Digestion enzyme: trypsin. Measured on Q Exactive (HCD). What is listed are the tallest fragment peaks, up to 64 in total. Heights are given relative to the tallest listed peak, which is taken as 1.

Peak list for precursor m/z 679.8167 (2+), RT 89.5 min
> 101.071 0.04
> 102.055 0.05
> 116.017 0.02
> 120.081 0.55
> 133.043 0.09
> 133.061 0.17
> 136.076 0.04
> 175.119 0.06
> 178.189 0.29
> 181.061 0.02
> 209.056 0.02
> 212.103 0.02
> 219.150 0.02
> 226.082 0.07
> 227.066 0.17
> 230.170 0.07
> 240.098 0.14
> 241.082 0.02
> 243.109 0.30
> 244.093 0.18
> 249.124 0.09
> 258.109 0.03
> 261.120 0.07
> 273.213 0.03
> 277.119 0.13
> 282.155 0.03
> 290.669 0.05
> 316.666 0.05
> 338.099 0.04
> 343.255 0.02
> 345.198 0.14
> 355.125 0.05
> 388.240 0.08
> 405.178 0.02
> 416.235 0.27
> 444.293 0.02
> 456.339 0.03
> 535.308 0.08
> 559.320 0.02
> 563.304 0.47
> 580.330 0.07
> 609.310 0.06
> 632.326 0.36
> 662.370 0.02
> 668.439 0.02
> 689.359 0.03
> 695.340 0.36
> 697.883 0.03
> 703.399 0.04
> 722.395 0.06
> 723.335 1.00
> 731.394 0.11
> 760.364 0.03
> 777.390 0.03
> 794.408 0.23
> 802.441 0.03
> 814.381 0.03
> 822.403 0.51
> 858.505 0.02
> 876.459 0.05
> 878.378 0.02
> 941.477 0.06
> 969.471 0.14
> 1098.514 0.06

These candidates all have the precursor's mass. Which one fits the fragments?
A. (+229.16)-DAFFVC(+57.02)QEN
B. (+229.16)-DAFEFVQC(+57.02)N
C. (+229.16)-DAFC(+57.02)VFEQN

C fits best. Matched fragment ions of the b and y series: 5 for A, 4 for B and 9 for C.

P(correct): 99%
Peak assignments: 101.071 = imm Q, 102.055 = imm E, 120.081 = imm F, 133.043 = imm C(cam), 133.061 = y1, 230.170 = whole tag, 240.098 = internal-EQ-H2O, 243.109 = y2-H2O, 244.093 = y2-NH3, 249.124 = internal-FE-CO, 258.109 = internal-EQ, 261.120 = y2, 277.119 = internal-FE, 345.198 = b1, 388.240 = a2, 405.178 = internal-FEQ, 416.235 = b2, 535.308 = a3, 563.304 = b3, 695.340 = a4, 723.335 = b4, 794.408 = a5, 822.403 = b5, 941.477 = a6, 969.471 = b6, 1098.514 = b7